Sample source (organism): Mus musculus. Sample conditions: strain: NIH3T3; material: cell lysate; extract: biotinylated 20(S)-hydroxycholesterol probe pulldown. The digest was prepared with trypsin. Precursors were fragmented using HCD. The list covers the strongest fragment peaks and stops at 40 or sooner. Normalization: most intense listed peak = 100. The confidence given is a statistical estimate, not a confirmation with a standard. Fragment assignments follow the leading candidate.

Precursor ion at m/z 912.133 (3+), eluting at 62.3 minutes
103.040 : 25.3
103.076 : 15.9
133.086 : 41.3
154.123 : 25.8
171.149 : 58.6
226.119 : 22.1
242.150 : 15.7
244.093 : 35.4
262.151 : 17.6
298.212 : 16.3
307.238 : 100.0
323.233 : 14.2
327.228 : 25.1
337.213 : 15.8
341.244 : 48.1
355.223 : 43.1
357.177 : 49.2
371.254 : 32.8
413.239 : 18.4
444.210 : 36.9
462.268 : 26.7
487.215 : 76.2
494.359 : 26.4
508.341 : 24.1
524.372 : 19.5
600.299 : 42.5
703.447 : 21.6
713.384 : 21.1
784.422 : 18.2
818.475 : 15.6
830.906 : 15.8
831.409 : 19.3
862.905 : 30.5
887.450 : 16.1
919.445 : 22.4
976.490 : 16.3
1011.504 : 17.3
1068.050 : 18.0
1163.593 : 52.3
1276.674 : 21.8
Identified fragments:
y2: 262.15
y4: 462.27
y6: 703.45
y7: 818.48
y10: 1163.59
y11: 1276.67
y15 2+: 862.91
y16 2+: 919.45
y18 2+: 1011.50
y19 2+: 1068.05
b4: 487.22
b5: 600.30
b6: 713.38
b7: 784.42
y15-CH4SO 2+: 830.91
y16-CH4SO 2+: 887.45
b2-H2O: 226.12
internal IIA: 298.21
internal LQD: 357.18
internal DIIA: 413.24
y15-CH4SO 2+ isotope: 831.41
Match: [+43.0058]-SLQDIIAILGM[+15.9949]DELSEEDKLTVSR, good, 90%
Modified residues: carbamylation on the N-terminus and oxidation on M11
Molecular formula: C115H196N30O44S
Intensity explained: 47%
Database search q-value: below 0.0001
From protein: ATP synthase F(1) complex catalytic subunit beta, mitochondrial (Atp5f1b, P56480)
Location: 433-456
Neutral mass: 2733.377 Da
Order not shown by the fragments: S1-D4, G10-E13, S15-E17, K19-L20, T21-V22, S23-R24